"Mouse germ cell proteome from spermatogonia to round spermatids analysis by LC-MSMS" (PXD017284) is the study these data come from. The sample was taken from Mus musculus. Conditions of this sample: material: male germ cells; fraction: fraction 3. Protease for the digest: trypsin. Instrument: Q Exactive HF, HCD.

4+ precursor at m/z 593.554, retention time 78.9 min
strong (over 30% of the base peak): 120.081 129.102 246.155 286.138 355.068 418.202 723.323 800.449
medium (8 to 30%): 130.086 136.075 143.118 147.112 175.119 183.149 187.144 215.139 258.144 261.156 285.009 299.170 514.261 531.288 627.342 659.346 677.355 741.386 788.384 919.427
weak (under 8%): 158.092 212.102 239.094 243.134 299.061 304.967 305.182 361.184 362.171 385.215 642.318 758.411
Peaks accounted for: 175.119 = y1 +R, 246.155 = y2 +A, 361.184 = y3 +D, 418.202 = y4 +G, 531.288 = y5 +L, 659.346 = y6 +Q, 788.384 = y7 +E, 919.427 = y8 +M, 385.215 = b3 +RID, 514.261 = b4 +E, 627.342 = b5 +I, 741.386 = b6 +N, 677.355 = b11²⁺, 158.092 = y1-NH3, 642.318 = y6-NH3, 286.138 = internal LGD, 299.170 = internal QLG
Proposed peptide: RIDEINKELNQVMEQLGDAR
Confidence: very high
Next best: none
Modified residues: none
Chemical formula: C98H167N31O35S
Calculated mass: 2370.1962 Da
Intensity explained: 46%
Backbone bonds with an ion: 13 of 19
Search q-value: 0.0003
Protein: Structural maintenance of chromosomes protein 1A (Smc1a, Q9CU62)
Position in protein: 469-488
Order not shown by the fragments: R1-D3, K7-Q11